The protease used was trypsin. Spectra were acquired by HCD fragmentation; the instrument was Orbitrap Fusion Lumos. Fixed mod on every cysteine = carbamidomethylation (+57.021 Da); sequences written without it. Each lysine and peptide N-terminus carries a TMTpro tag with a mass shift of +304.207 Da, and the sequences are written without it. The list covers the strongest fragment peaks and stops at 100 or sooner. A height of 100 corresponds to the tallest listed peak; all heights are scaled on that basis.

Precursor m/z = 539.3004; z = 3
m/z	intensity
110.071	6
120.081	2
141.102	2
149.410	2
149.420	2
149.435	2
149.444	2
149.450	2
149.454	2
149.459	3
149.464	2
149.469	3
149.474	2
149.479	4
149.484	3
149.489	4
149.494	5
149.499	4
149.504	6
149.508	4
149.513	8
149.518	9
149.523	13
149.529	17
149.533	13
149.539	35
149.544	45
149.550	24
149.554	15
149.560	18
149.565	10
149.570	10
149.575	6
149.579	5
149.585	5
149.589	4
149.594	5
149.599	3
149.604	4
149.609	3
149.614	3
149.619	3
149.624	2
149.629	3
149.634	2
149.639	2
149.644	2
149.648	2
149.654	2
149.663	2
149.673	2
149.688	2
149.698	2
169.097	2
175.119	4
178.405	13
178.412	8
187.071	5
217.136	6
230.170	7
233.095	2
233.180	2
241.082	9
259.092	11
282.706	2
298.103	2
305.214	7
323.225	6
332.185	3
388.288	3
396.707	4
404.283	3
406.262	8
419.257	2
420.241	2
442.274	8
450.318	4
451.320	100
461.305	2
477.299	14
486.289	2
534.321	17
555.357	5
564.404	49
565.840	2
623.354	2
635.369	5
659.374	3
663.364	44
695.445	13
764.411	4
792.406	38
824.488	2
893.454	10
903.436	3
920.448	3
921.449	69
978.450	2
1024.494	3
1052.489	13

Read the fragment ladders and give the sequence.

A precursor at m/z 539.3004 with charge 3+ means a neutral mass of 1614.879 Da.

y-ion series, C-terminus onward, starting at 19.018 (water plus a proton):
y1 451.320: +432.302 = K(+304.21)
y2 564.404: +113.084 = L/I
y3 695.445: +131.041 = M
y4 824.488: +129.043 = E
From the last y ion up to MH+: 791.40 = a gap, left open

From a start of one proton (1.007), the b ions read from the N-terminal end:
b1 406.262: +405.255 = T with the terminal +304.21
b2 477.299: +71.037 = A
b3 534.321: +57.022 = G
b4 663.364: +129.043 = E
b5 792.406: +129.042 = E
b6 921.449: +129.043 = E
b7 1052.489: +131.040 = M
Last b -> MH+ - H2O (whole peptide): 545.39 = a gap that may be K(+304.21) + L/I (this step gives no order)

The peptide in the match is TAGEEEMIK, at 1614.878 Da by calculation. The masses do not tell L from I, so that choice is not read from the ladders.

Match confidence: 99%
Peak assignments: 451.320: y1 | 564.404: y2 | 282.706: y2^2 | 695.445: y3 | 824.488: y4 | 406.262: b1 | 477.299: b2 | 534.321: b3 | 663.364: b4 | 792.406: b5 | 921.449: b6 | 1052.489: b7 | 903.436: b6-H2O | 635.369: a4 | 764.411: a5 | 893.454: a6 | 1024.494: a7 | 187.071: GE internal | 241.082: EE-H2O internal | 259.092: EE internal | 305.214: whole tag